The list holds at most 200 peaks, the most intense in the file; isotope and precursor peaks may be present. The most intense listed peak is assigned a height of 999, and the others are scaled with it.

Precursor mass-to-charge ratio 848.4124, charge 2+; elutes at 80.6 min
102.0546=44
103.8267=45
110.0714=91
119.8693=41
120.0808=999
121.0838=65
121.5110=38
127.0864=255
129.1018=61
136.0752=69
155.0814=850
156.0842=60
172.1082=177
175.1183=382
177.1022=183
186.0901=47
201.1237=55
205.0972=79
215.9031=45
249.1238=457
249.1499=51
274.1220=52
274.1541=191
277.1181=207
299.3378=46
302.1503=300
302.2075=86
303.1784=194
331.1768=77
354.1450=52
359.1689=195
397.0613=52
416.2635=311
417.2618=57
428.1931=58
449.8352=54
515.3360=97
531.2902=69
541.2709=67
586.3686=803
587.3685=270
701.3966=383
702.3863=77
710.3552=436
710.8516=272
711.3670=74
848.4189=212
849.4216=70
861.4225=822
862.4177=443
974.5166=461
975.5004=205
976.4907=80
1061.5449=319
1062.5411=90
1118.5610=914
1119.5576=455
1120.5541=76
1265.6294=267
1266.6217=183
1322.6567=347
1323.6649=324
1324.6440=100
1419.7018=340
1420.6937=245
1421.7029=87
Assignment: FEPGFGSLC[+57.0215]DAVIQR
Conf.: 0.99
Calculated monoisotopic mass: 1694.8086 Da | Precursor error: +0.9 ppm | Explained intensity: 81% | Bonds covered: 13 of 14 | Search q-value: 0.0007 | Protein match: Uncharacterized protein (PHATRDRAFT_47811, B7G500) | Position in protein: 243-257 | Organism: Phaeodactylum tricornutum | Precursor neutral mass: 1694.810 Da
Identified fragments: 102.0546 (imm E) | 120.0808 (imm F) | 121.0838 (imm F isotope) | 127.0864 (PG-CO internal) | 155.0814 (PG internal) | 156.0842 (PG internal isotope) | 175.1183 (y1) | 177.1022 (GF-CO internal) | 201.1237 (SL internal) | 205.0972 (GF internal) | 249.1238 (a2) | 274.1220 (LC[+57.0215] internal) | 277.1181 (b2) | 302.1503 (PGF internal) | 303.1784 (y2) | 416.2635 (y3) | 515.3360 (y4) | 586.3686 (y5) | 587.3685 (y5 isotope) | 701.3966 (y6) | 710.3552 (y13++) | 710.8516 (y13++ isotope) | 848.4189 (prec++) | 861.4225 (y7) | 974.5166 (y8) | 1061.5449 (y9) | 1062.5411 (y9 isotope) | 1118.5610 (y10) | 1119.5576 (y10 isotope) | 1120.5541 (y10 2nd isotope) | 1265.6294 (y11) | 1266.6217 (y11 isotope) | 1322.6567 (y12) | 1323.6649 (y12 isotope) | 1419.7018 (y13) | 1420.6937 (y13 isotope) | 1421.7029 (y13 2nd isotope)

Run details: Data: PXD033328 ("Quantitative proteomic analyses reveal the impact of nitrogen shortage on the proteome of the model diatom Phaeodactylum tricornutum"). Source species: Phaeodactylum tricornutum. Experimental condition: strain: Pt1 CCMP2561; material: cells; time: 7 days. Proteins were subjected to digestion with trypsin. Tandem mass spectra were obtained on Q Exactive HF by means of HCD fragmentation.